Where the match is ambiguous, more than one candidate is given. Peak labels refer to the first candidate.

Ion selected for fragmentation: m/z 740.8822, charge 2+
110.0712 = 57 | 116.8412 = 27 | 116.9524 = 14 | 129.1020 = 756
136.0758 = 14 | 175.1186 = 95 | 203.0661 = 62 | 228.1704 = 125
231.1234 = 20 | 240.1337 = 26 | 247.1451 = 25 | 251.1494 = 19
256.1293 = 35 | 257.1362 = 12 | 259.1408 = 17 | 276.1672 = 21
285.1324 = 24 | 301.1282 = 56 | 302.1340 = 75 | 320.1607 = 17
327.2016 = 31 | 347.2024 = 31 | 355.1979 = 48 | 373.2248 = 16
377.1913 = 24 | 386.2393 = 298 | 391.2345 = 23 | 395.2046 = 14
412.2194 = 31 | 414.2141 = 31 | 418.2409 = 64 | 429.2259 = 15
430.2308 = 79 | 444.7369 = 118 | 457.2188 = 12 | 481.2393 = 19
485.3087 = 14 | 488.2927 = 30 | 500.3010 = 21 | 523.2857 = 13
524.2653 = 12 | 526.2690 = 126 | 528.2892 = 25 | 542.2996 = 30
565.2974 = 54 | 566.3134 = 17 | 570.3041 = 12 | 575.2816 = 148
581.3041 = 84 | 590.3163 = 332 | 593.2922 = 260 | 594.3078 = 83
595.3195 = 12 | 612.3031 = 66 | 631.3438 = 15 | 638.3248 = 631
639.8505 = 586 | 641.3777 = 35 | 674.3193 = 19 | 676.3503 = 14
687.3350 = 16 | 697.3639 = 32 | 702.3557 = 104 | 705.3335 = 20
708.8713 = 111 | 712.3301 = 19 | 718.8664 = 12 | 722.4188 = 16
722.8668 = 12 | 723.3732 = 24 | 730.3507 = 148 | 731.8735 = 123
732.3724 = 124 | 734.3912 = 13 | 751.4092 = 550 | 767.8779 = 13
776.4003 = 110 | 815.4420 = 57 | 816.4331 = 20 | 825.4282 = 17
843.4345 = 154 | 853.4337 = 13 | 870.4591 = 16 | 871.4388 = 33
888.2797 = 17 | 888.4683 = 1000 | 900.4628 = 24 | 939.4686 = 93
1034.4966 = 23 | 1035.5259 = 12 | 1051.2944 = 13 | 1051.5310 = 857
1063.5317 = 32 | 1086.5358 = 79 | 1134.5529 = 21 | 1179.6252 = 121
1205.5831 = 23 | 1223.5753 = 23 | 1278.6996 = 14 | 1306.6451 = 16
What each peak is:
mz,ion
888.4683,y8
1051.5310,y9
638.3248,y6
639.8505,y11++
751.4092,y7
590.3163,y10++
593.2922,b5
843.4345,b7
730.3507,b6
575.2816,b5-H2O
526.2690,y9++
228.1704,int(VK)
732.3724,parent-NH3++
731.8735,parent-H2O++
1179.6252,y10
444.7369,y8++
702.3557,a6
175.1186,y1
581.3041,y5
430.2308,b4
302.1340,b3
418.2409,y4
203.0661,b2
815.4420,a7
110.0712,Imm-H
301.1282,int(YH)
565.2974,a5
871.4388,y8-NH3
697.3639,y12++
347.2024,y3
414.2141,int(YHL)
412.2194,b4-H2O
528.2892,int(VKYH)
900.4628,b8
391.2345,int(VKY)
1034.4966,y9-NH3
1205.5831,b11
276.1672,y2
1134.5529,b10
251.1494,int(HL)
825.4282,b7-H2O
259.1408,y2-NH3
870.4591,y8-H2O
1306.6451,b12
631.3438,y11-NH3++
429.2259,int(KYH)
136.0758,Imm-Y
1278.6996,y11
Candidates, best first:
#1 SDVKYHLGYAATR - 0.99
Mods: none
Elemental formula: C66H101N19O20
Calculated mass: 1479.7470 Da
Precursor error: +1.9 ppm
Bonds covered: 12 of 12
Protein: oxoglutarate dehydrogenase (succinyl-transferring) (Amuc_1693, B2UM67)
Position in protein: 278-290
Neutral mass: 1479.750 Da
Residues the ladder does not order: none

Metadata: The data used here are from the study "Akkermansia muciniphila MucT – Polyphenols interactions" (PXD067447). The sample derives from Akkermansia muciniphila ATCC BAA-835. Conditions of this sample: strain: MucT (ATCC BAA-835); material: cells; medium: basal medium; treatment: vehicle control; time: 21 h. Protein digestion was performed with trypsin. Measured on Orbitrap Exploris 480 (HCD).